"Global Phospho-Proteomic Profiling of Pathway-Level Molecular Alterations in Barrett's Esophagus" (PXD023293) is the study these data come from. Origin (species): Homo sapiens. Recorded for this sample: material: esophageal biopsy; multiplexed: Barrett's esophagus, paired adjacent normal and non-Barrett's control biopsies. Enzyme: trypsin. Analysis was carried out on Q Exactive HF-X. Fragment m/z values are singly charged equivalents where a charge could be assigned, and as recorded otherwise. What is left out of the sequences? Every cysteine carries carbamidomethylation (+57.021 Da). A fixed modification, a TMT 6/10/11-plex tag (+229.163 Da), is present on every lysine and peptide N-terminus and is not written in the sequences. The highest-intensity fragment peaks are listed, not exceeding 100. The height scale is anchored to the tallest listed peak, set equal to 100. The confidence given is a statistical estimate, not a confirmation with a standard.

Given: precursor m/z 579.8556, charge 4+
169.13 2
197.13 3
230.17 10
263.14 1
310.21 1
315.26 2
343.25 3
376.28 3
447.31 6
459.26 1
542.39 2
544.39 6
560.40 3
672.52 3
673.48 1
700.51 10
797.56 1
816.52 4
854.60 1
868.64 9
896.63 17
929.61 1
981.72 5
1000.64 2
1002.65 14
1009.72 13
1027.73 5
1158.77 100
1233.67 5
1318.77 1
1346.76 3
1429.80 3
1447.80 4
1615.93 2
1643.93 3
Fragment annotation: 230.17 [tag ion], 376.28 [y1], 447.31 [y2], 542.39 [y3-H2O], 560.40 [y3], 673.48 [y4], 1233.67 [b7], 1318.77 [a8], 1346.76 [b8], 1429.80 [b9-H2O], 1447.80 [b9], 1615.93 [a11], 1643.93 [b11]
Plausible peptides:
* ESATEEKLTPVLLAK	good, 90%
Modifications: only the fixed ones
Backbone bonds with an ion: 7 of 14
Protein: Dynactin subunit 2 (DCTN2, Q13561)
Residues: 126-140
Order taken from the database: E1-K7, P10-V11